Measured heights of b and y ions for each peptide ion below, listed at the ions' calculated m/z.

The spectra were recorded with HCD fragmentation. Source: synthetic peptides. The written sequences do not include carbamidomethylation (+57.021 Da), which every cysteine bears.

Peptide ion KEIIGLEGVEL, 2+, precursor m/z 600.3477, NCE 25
132.102	284	y1
258.145	45	b2
261.145	290	y2
360.213	15	y3
371.229	137	b3
392.234	17	b7²⁺
417.234	35	y4
420.745	109	b8²⁺
470.279	103	b9²⁺
484.313	270	b4
534.800	109	b10²⁺
541.334	48	b5
546.277	89	y5
654.419	188	b6
659.361	14	y6
716.383	104	y7
783.461	199	b7
829.467	69	y8
840.483	396	b8
939.551	999	b9
942.551	8	y9
1068.594	541	b10

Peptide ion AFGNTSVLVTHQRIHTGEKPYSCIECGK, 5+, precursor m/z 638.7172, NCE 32
147.113	374	y1
204.134	379	y2
219.113	885	b2
276.134	158	b3
364.165	688	y3
390.177	98	b4
491.225	36	b5
493.208	235	y4
557.239	387	y9²⁺
606.292	200	y5
621.286	368	y10²⁺
645.645	45	y16³⁺
677.325	74	b7
688.331	263	y17³⁺
734.018	382	y18³⁺
764.842	151	y13²⁺
766.322	179	y6
767.700	701	y19³⁺
800.723	638	y20³⁺
831.447	116	b15²⁺
838.418	999	y21³⁺
853.354	364	y7
871.441	404	y22³⁺
900.451	468	y23³⁺
934.134	234	y24³⁺
1016.418	136	y8
1113.470	628	y9
1151.047	97	y19²⁺

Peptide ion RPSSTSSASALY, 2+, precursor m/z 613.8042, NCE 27
182.081	171	y1
254.161	5	b2
295.165	219	y2
366.202	10	y3
387.691	29	b8²⁺
431.207	126	b9²⁺
453.234	9	y4
466.725	159	b10²⁺
523.267	133	b11²⁺
529.273	9	b5
616.305	19	b6
703.337	19	b7
774.374	75	b8
861.406	117	b9
932.443	999	b10
1045.527	230	b11

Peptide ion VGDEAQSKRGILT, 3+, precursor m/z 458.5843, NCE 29
120.066	38	y1
157.097	65	b2
233.150	34	y2
272.124	15	b3
344.229	1	y6²⁺
346.234	1	y3
387.745	5	y7²⁺
401.167	4	b4
403.255	1	y4
408.198	1	b8²⁺
451.775	19	y8²⁺
472.204	2	b5
487.293	94	y9²⁺
514.760	2	b10²⁺
551.814	142	y10²⁺
559.356	19	y5
571.302	6	b11²⁺
609.328	191	y11²⁺
627.844	7	b12²⁺
637.839	999	y12²⁺
687.451	12	y6
774.483	44	y7
815.389	1	b8
902.542	22	y8
973.579	12	y9
1102.621	2	y10

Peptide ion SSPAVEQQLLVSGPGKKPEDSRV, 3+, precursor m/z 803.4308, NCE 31
175.071	118	b2
272.124	81	b3
274.187	11	y2
343.161	303	b4
351.674	9	y6²⁺
361.219	863	y3
415.722	26	y7²⁺
442.230	103	b5
476.246	46	y4
556.807	98	y10²⁺
571.272	36	b6
585.317	127	y11²⁺
605.289	10	y5
628.833	305	y12²⁺
678.367	195	y13²⁺
702.342	493	y6
734.910	273	y14²⁺
791.452	304	y15²⁺
827.389	18	b8
830.437	172	y7
855.481	283	y16²⁺
902.502	26	b18²⁺
919.510	424	y17²⁺
940.473	10	b9
958.532	24	y8
967.023	31	b19²⁺
984.031	999	y18²⁺
1015.553	31	y9
1024.537	24	b20²⁺
1033.566	580	y19²⁺
1053.557	16	b10
1069.084	316	y20²⁺
1112.606	89	y10
1117.611	255	y21²⁺
1169.627	114	y11
1239.658	11	b12
1256.659	206	y12
1355.728	94	y13
1468.812	54	y14
1581.896	16	y15
1706.944	17	b17

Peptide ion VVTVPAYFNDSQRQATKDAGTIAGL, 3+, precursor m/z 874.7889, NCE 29
132.102	24	y1
189.123	30	y2
199.144	318	b2
260.160	36	y3
300.192	346	b3
399.260	34	b4
602.351	19	y7
873.442	33	y17²⁺
946.520	40	y10
946.977	51	y18²⁺
1028.508	69	y19²⁺
1064.027	49	y20²⁺
1112.553	999	y21²⁺
1125.561	29	b21²⁺
1162.088	51	y22²⁺
1212.611	202	y23²⁺
1516.808	25	y15

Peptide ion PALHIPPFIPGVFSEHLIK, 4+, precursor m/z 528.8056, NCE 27
147.113	112	y1
260.197	48	y2
266.666	108	b5²⁺
315.192	132	b6²⁺
363.711	52	y6²⁺
363.719	52	b7²⁺
376.213	306	y10³⁺
419.240	375	b4
437.245	376	y7²⁺
437.253	376	b8²⁺
493.795	122	b9²⁺
515.290	94	y9²⁺
527.633	948	y14³⁺
532.324	503	b5
563.816	999	y10²⁺
570.832	121	b11²⁺
620.358	94	y11²⁺
620.366	94	b12²⁺
726.414	197	y6
742.419	153	y13²⁺
790.945	262	y14²⁺
873.483	564	y7
873.498	564	b8
986.582	123	b9
1029.573	77	y9
1126.625	117	y10